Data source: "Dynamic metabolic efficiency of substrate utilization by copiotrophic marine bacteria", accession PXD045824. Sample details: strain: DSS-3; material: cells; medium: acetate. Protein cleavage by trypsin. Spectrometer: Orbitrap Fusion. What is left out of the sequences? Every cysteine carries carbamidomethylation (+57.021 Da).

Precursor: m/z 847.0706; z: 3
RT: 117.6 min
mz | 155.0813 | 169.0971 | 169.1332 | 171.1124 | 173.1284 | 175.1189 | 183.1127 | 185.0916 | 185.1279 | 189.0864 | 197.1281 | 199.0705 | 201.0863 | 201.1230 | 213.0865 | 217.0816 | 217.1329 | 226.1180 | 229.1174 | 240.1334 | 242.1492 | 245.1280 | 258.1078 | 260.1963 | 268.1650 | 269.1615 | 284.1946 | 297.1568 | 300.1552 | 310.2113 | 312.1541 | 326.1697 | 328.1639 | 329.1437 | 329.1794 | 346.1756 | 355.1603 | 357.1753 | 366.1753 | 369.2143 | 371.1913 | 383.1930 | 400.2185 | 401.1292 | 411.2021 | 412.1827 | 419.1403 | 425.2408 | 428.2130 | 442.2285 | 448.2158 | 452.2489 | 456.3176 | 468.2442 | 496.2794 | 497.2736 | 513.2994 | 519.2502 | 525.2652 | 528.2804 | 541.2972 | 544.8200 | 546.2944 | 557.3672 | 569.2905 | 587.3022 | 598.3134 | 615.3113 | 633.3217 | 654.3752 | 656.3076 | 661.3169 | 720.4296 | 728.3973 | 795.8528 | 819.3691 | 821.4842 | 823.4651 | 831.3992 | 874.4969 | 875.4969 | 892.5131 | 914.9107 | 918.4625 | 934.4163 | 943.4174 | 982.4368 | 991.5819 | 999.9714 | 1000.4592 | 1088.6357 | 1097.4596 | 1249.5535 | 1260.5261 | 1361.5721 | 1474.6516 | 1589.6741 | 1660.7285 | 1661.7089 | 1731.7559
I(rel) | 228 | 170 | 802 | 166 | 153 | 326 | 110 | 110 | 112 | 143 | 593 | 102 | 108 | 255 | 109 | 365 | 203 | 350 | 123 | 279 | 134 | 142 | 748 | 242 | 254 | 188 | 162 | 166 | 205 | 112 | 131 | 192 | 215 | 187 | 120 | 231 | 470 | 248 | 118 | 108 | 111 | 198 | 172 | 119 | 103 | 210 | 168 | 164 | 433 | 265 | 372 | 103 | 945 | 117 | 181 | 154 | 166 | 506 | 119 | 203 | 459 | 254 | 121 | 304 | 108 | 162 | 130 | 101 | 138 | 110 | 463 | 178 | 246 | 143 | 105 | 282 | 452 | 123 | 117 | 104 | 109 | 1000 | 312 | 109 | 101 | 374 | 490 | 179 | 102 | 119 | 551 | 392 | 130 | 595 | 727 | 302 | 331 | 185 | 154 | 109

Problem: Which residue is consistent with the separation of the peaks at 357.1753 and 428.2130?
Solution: A difference of 71.0377 is observed; it matches alanine (A), residue mass 71.0371.

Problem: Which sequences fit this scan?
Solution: GAEVALIGPAADLTYDYYHAGTDR (confidence 99%)

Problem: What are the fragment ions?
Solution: 175.1189 is y1, 226.1180 is int(GPA), 240.1334 is int(PAA), 258.1078 is b3, 268.1650 is int(IGP), 284.1946 is int(VAL), 297.1568 is int(GPAA), 300.1552 is int(AEV), 329.1794 is a4, 355.1603 is int(PAAD), 357.1753 is b4, 371.1913 is int(AEVA), 400.2185 is a5, 428.2130 is b5, 448.2158 is y4, 468.2442 is int(PAADL), 513.2994 is a6, 519.2502 is y5, 541.2972 is b6, 569.2905 is int(PAADLT), 654.3752 is b7, 656.3076 is y6, 819.3691 is y7, 914.9107 is y16^2+, 934.4163 is y17-H2O^2+, 943.4174 is y17^2+, 982.4368 is y8, 999.9714 is y18^2+, 1097.4596 is y9, 1260.5261 is y10, 1361.5721 is y11, 1474.6516 is y12, 1589.6741 is y13, 1660.7285 is y14, 1731.7559 is y15

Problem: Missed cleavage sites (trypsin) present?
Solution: Zero.

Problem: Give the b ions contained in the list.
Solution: b3, b4, b5, b6 and b7.

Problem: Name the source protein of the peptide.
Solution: NADH-quinone oxidoreductase (nuoG, Q5LPS5, Ruegeria pomeroyi), residues 400 to 423.

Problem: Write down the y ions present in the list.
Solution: y1, y4, y5, y6, y7, y8, y9, y10, y11, y12, y13, y14, y15, y16, y17 and y18.